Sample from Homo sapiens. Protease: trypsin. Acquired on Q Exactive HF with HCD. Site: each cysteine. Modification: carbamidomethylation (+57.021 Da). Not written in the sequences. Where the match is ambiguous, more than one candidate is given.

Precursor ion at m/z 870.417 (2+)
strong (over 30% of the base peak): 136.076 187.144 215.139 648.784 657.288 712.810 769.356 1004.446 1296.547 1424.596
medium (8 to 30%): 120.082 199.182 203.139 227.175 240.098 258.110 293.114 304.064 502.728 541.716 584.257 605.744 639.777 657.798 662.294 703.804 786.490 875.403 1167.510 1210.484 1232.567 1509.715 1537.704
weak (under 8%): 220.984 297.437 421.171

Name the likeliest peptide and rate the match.
TLNDM[+15.9949]RQEYEQLIA, probability 99%

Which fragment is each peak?
187.14 → a2
712.81 → b11 2+
1296.55 → b10
648.78 → b10 2+
1004.45 → b8
1424.60 → b11
769.36 → b12 2+
215.14 → b2
136.08 → imm(Y)
1537.70 → b12
1167.51 → b9
584.26 → b9 2+
703.80 → b11-H2O 2+
203.14 → y2
502.73 → b8 2+
293.11 → EY internal
258.11 → QE internal
227.18 → LI internal
240.10 → QE-H2O internal
639.78 → b10-H2O 2+
199.18 → LI-CO internal
875.40 → b7
421.17 → QEY internal

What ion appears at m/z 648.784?
mz=648.784; ion=b10 2+; description=the first 10 residues (TLNDMRQEYE), charge 2+

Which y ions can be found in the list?
y2.